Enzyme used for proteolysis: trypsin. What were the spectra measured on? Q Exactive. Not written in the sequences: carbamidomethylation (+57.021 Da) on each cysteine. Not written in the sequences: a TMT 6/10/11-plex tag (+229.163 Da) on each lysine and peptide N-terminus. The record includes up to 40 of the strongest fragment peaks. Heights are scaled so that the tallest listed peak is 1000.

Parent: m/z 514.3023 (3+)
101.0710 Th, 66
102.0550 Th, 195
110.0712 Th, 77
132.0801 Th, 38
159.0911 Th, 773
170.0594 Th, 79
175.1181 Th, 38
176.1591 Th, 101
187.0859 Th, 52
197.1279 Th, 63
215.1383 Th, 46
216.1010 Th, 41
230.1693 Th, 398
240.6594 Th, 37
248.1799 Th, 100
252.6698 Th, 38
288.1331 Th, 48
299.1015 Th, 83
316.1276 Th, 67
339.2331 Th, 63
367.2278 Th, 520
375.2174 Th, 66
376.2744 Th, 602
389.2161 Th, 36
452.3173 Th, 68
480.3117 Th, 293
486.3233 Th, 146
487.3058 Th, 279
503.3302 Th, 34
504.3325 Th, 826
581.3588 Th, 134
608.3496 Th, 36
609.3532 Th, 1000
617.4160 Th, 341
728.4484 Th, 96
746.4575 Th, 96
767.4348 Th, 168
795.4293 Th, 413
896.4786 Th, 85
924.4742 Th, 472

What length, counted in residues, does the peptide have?
Residues: 8.

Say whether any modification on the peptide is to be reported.
No.

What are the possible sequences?
HLEWEIQK
How sure: 99%

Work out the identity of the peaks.
376.2744 → y1 +K
504.3325 → y2 +Q
252.6698 → y2^2+
617.4160 → y3 +I
746.4575 → y4 +E
367.2278 → b1 +H
480.3117 → b2 +L
240.6594 → b2^2+
609.3532 → b3 +E
795.4293 → b4 +W
924.4742 → b5 +E
486.3233 → y2-18
487.3058 → y2-17
728.4484 → y4-18
389.2161 → b4-18^2+
339.2331 → a1
452.3173 → a2
581.3588 → a3
767.4348 → a4
896.4786 → a5
288.1331 → EW-28 internal
316.1276 → EW internal
101.0710 → imm(Q)
102.0550 → imm(E)
110.0712 → imm(H)
159.0911 → imm(W)
230.1693 → cleaved tag

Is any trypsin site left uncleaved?
No.

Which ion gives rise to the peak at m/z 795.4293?
Identity of m/z 795.4293: b4 - the first 4 residues (HLEW), charge 1+.

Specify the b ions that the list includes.
b1, b2, b3, b4 and b5.